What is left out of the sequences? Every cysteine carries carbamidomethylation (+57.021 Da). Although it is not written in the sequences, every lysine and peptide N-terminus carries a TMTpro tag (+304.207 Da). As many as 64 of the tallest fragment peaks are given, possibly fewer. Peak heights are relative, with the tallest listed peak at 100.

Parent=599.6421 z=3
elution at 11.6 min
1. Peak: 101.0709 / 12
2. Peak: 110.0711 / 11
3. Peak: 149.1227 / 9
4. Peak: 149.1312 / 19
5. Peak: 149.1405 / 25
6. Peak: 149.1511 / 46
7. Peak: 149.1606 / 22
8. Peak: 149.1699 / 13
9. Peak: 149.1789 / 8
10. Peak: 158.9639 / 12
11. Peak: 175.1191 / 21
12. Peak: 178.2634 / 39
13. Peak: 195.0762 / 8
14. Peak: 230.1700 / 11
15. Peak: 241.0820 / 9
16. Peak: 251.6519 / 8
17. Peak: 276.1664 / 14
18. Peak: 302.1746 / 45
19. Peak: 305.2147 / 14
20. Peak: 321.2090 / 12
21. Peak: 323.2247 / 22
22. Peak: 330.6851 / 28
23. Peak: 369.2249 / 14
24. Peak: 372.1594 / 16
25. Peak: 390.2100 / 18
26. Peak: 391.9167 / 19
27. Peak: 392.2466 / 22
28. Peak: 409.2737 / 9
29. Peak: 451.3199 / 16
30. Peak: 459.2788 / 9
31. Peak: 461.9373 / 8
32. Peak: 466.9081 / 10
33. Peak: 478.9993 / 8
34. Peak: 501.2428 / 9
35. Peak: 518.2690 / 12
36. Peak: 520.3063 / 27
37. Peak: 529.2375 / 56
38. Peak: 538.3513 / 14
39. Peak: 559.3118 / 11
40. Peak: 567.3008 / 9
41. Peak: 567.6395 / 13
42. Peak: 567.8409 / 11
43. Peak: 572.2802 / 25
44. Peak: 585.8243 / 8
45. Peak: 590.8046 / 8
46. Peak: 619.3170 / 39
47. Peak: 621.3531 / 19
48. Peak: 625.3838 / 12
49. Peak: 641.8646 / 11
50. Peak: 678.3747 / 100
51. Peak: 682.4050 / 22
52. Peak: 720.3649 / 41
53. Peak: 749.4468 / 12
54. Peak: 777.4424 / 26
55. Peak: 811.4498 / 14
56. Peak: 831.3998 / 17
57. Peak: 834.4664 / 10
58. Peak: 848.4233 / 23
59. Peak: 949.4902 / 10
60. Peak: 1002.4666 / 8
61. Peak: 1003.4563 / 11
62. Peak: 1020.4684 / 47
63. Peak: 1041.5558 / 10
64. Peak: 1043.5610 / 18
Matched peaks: y1 (175.1191); y2 (276.1664); y3 (390.2100); y4 (518.2690); y5 (619.3170); y6 (720.3649); y7 (848.4233); y9 (1020.4684); b1 (392.2466); b2 (520.3063); b3 (621.3531); b4 (678.3747); b5 (777.4424); b6 (834.4664); b7 (949.4902); y4-NH3 (501.2428); y7-NH3 (831.3998); y9-H2O (1002.4666); a5 (749.4468); Q immonium (101.0709); cleaved tag (305.2147)
Sequence: SQTGVGDQTTQNTR
Chance of being right: 0.99
Chemical formula: C65[13C]7H122N22[15N]2O29
Calculated mass: 1795.8985 Da
Precursor error: +3.3 ppm
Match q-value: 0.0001
Protein: Exocyst complex component 4 (Exoc4, O35382)
Position in protein: 936-949
Taxon: Mus musculus
Neutral mass: 1795.904 Da

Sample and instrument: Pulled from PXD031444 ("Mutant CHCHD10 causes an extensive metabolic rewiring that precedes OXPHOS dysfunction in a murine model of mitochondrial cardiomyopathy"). Biological source: Mus musculus. Sample conditions: material: heart. Proteins were proteolysed with trypsin. Mass spectrometer Orbitrap Fusion Lumos, fragmentation HCD.